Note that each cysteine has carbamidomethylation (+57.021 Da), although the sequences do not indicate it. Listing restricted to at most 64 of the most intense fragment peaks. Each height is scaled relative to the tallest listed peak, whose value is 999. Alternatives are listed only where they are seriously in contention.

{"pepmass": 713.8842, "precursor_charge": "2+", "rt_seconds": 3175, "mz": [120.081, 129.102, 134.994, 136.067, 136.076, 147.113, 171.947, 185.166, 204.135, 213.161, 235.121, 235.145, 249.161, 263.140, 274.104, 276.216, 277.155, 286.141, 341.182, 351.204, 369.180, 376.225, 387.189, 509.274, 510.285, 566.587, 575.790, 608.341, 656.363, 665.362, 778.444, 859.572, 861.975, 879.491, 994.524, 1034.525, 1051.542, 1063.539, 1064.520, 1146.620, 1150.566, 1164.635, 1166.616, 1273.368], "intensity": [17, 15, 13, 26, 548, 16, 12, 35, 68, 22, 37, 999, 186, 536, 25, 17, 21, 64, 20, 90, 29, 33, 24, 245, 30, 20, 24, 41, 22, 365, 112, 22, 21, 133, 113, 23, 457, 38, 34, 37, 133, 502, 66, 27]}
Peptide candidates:
1) YVLGDTLGVGTFGK | secure, 99%
Calculated mass: 1425.7504 Da
Share of listed intensity explained: 85%
Cleavages seen: 11 of 13
From protein: 5'-AMP-activated protein kinase catalytic subunit alpha-2 (PRKAA2, P54646)
Residues: 16-29
Neutral mass: 1425.754 Da
Order not fixed by the main ion series: Y1-V2, G10-T11
Peak labels: 120.081 (imm F); 129.102 (y1-H2O); 136.076 (imm Y); 147.113 (y1); 185.166 (VL-CO internal); 204.135 (y2); 213.161 (VL internal); 235.145 (a2); 263.140 (b2); 274.104 (GDT internal); 286.141 (LGD internal); 351.204 (y3); 376.225 (b3); 387.189 (LGDT internal); 509.274 (y5); 608.341 (y6); 665.362 (y7); 778.444 (y8); 879.491 (y9); 994.524 (y10); 1034.525 (y11-NH3); 1051.542 (y11); 1146.620 (y12-H2O); 1164.635 (y12)

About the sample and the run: The sample was taken from Homo sapiens. The fragments were produced by HCD.